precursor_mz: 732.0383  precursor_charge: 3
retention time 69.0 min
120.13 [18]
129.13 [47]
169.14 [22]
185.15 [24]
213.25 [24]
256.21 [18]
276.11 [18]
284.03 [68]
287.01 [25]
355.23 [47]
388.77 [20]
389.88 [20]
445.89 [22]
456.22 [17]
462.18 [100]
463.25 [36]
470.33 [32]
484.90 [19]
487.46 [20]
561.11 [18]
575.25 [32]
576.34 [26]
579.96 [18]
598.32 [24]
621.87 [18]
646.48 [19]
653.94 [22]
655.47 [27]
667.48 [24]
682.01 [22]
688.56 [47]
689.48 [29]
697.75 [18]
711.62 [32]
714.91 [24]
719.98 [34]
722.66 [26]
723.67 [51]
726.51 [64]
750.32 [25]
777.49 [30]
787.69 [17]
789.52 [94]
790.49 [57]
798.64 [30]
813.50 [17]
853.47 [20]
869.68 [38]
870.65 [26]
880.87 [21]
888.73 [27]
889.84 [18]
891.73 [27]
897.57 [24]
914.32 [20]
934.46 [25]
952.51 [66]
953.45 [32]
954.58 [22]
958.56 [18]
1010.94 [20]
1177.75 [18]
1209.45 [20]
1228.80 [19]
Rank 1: ELHEETNVPADAVTLLGETR 0.99
Molecular formula: C93H152N26O35 | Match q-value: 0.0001 | Protein match: RNA pyrophosphohydrolase (rppH, A0AAX3WLS6)
Labelled peaks: [(276.11, "y2+"), (462.18, "y4+"), (463.25, "y4+ isotope"), (561.11, "b10++"), (575.25, "y5+"), (621.87, "y12++"), (653.94, "b12++"), (688.56, "y6+"), (726.51, "prec-H2O+++"), (789.52, "y7+"), (790.49, "y7+ isotope"), (853.47, "b7+"), (888.73, "y8+"), (889.84, "y8+ isotope"), (934.46, "b8-H2O+"), (952.51, "b8+"), (953.45, "b8+ isotope"), (1010.94, "b19++")]

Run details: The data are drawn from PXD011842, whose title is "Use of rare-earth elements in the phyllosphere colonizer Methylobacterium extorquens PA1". Species sampled: Methylorubrum extorquens PA1. Experimental condition: strain: PA1; material: bacterial cells; setting: in planta (Arabidopsis thaliana phyllosphere). Proteins were proteolysed with trypsin. Fragment spectra were generated by HCD and measured on Orbitrap Fusion. Fragment masses are of low resolution, good to about 0.5 m/z.